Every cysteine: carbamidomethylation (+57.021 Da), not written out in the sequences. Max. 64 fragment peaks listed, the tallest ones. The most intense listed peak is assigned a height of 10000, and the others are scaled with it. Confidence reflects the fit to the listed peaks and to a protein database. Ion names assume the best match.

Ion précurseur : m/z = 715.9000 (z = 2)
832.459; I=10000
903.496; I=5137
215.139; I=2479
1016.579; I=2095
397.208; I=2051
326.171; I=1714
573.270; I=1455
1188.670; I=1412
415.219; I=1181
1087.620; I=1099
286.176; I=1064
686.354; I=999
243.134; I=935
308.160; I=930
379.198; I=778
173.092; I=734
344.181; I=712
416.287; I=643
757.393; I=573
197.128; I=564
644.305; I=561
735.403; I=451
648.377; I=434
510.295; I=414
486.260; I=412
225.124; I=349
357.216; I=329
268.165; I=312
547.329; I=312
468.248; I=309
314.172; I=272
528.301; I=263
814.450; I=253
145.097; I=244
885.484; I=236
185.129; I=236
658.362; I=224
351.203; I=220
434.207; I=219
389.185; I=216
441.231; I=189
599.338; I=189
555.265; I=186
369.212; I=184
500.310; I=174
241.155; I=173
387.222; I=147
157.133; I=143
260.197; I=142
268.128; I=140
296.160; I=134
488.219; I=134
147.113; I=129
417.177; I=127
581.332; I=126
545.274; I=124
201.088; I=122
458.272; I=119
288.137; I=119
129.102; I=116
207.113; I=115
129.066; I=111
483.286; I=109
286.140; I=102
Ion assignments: [(832.459, "y7"), (903.496, "y8"), (215.139, "a2"), (1016.579, "y9"), (397.208, "b4-H2O"), (326.171, "b3-H2O"), (573.270, "internal PSTMK(fo)"), (1188.670, "y11"), (415.219, "b4"), (1087.620, "y10"), (286.176, "internal ITA"), (686.354, "internal PSTMK(fo)I"), (243.134, "b2"), (173.092, "internal TA"), (344.181, "b3"), (416.287, "y3"), (735.403, "y6"), (648.377, "y5"), (510.295, "b5-H2O"), (225.124, "b2-H2O"), (357.216, "internal TALA"), (268.165, "internal ITA-H2O"), (547.329, "y4"), (528.301, "b5"), (814.450, "y7-H2O"), (145.097, "internal TA-CO"), (885.484, "y8-H2O"), (185.129, "internal AL"), (389.185, "internal TMK(fo)"), (599.338, "b6"), (369.212, "internal LAPS"), (500.310, "a5"), (387.222, "a4"), (157.133, "internal AL-CO"), (260.197, "y2"), (268.128, "internal PST-H2O"), (147.113, "y1"), (417.177, "internal PSTM"), (581.332, "b6-H2O"), (288.137, "internal MK(fo)"), (129.102, "y1-H2O"), (286.140, "internal PST")]
Putative peptide: EITALAPSTMK(fo)IK
Chance of being right: 0.90
Theoretical neutral mass: 1429.7851 Da
Mass error: +0.3 ppm
Explained intensity: 86%
Cleavages seen: 11 of 12
Precursor neutral mass: 1429.785 Da
Residues the ladder does not order: E1-I2

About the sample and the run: Sample species: Homo sapiens. Sample details: material: laser-microdissected glomeruli (FFPE kidney biopsy). The protease here was trypsin.